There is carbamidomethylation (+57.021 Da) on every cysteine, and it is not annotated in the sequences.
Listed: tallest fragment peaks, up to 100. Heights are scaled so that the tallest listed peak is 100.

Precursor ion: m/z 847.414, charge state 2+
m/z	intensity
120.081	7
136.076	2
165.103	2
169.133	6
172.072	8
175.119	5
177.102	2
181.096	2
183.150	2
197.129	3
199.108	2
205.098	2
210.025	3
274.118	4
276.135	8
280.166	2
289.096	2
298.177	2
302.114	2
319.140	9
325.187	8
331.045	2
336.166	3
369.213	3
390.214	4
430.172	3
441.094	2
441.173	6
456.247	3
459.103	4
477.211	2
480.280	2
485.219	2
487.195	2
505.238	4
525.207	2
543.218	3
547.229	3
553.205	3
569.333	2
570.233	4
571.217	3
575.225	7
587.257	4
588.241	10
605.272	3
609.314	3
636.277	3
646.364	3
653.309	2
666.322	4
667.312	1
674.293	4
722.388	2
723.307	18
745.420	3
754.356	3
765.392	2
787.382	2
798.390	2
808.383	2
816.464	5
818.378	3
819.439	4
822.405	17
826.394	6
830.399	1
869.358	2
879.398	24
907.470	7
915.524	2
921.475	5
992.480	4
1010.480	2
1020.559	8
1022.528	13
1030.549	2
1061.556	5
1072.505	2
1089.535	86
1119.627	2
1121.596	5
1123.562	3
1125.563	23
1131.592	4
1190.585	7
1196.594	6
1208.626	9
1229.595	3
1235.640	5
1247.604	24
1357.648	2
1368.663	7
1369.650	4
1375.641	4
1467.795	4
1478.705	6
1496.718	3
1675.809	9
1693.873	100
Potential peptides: {"(pyro)-QYYHVLGQLPHEAR": "fairly high"}
Calculated monoisotopic mass: 1692.8372 Da
Intensity explained: 8%
Bond coverage: 6 of 13
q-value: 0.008
Neutral mass: 1692.813 Da
Peak labels: 136.076 (imm(Y)), 175.119 (y1+), 547.229 (a4+), 575.225 (b4+), 609.314 (y5+), 674.293 (b5+), 722.388 (y6+), 787.382 (b6+), 826.394 (b7-H2O+), 907.470 (y8+), 1020.559 (y9+), 1119.627 (y10+)

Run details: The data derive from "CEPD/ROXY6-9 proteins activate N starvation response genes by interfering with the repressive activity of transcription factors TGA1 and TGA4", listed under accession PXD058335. The sample originates from Arabidopsis thaliana. The sample: strain: Col-0; material: root; treatment: biotin 150 µM, 1 h; extract: streptavidin pull-down of biotinylated proteins. Protease: trypsin. Tandem mass spectra were obtained on Q Exactive HF. The peak lists were processed by MaxQuant, which moves fragments of known charge to their 1+ m/z.